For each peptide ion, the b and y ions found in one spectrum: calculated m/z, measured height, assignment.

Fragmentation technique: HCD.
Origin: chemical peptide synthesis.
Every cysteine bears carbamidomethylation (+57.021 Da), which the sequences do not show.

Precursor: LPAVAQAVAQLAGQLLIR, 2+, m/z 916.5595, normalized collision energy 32
175.119;32 y1
211.144;37 b2
282.181;67 b3
288.203;12 y2
381.250;36 b4
401.287;11 y3
452.287;24 b5
514.371;9 y4
580.345;21 b6
642.430;5 y5
651.382;27 b7
699.451;35 y6
750.451;15 b8
770.488;43 y7
821.488;7 b9
860.017;5 y17++
883.572;34 y8
949.547;8 b10
1011.631;42 y9
1062.631;3 b11
1082.668;100 y10
1133.668;2 b12
1181.736;70 y11
1190.689;1 b13
1252.774;62 y12
1318.748;1 b14
1380.832;48 y13
1451.869;60 y14
1550.938;9 y15
1621.975;13 y16
1719.028;1 y17

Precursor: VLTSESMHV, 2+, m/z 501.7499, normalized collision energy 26
118.086;1 y1
213.160;34 b2
255.145;10 y2
314.207;3 b3
345.150;1 y6++
386.186;2 y3
395.674;6 y7++
443.210;10 b8++
452.216;2 y8++
473.218;5 y4
602.260;6 y5
689.292;21 y6
790.340;100 y7
885.413;2 b8
903.424;13 y8

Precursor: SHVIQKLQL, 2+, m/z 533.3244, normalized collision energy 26
132.102;3 y1
225.098;100 b2
260.160;13 y2
324.167;61 b3
373.245;4 y3
403.748;2 b7++
437.251;13 b4
467.777;38 b8++
489.808;15 y8++
501.340;10 y4
565.309;13 b5
629.398;19 y5
693.404;9 b6
742.482;49 y6
806.488;20 b7
841.551;60 y7
934.547;1 b8

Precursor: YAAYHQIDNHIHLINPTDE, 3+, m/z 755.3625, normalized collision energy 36
148.060;39 y1
235.108;52 b2
263.087;58 y2
306.145;36 b3
364.135;7 y3
461.188;36 y4
469.208;5 b4
575.231;8 y5
606.267;27 b5
607.273;50 b10++
663.815;19 b11++
732.344;100 b12++
734.326;20 b6
788.886;43 b13++
845.428;16 b14++
847.410;15 b7
898.440;6 y15++
902.450;29 b15++
962.437;20 b8
1076.480;20 b9
1213.538;37 b10
1326.623;29 b11

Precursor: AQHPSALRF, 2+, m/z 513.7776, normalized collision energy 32
166.086;14 y1
200.103;5 b2
322.187;1 y2
337.162;25 b3
345.700;5 y6++
414.230;26 y7++
435.271;1 y3
478.259;1 y8++
506.309;2 y4
593.341;8 y5
690.393;100 y6
827.452;20 y7

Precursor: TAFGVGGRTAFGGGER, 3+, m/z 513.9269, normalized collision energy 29
173.092;16 b2
175.119;2 y1
238.117;1 y5++
304.162;1 y2
311.651;1 y6++
320.160;2 b3
361.183;1 y3
373.701;1 b8++
377.182;2 b4
418.204;1 y4
459.743;1 b10++
475.226;3 y5
475.744;1 y9++
476.250;1 b5
504.254;4 y10++
532.765;42 y11++
533.272;19 b6
533.277;19 b11++
582.299;17 y12++
590.293;1 b7
590.299;1 b13++
610.810;75 y13++
622.294;2 y6
684.344;100 y14++
693.331;1 y7
719.863;8 y15++
746.394;1 b8
794.379;1 y8
918.479;1 b10
1064.523;1 y11

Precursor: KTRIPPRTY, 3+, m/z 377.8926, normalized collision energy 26
182.081;2 y1
193.629;1 b3++
250.171;1 b4++
283.129;1 y2
298.698;1 b5++
317.171;6 y5++
386.251;1 b3
439.230;2 y3
451.764;5 y7++
499.335;1 b4
502.288;100 y8++
536.283;24 y4
633.336;13 y5
746.420;2 y6

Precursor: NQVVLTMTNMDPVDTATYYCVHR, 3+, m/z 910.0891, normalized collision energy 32
175.119;22 y1
243.109;100 b2
342.177;71 b3
441.246;18 b4
571.277;13 y4
734.340;20 y5
741.346;19 y12++
897.404;17 y6
998.451;21 y7
1069.488;29 y8
1170.536;28 y9
1285.563;27 y10
1481.684;61 y12
1596.711;18 y13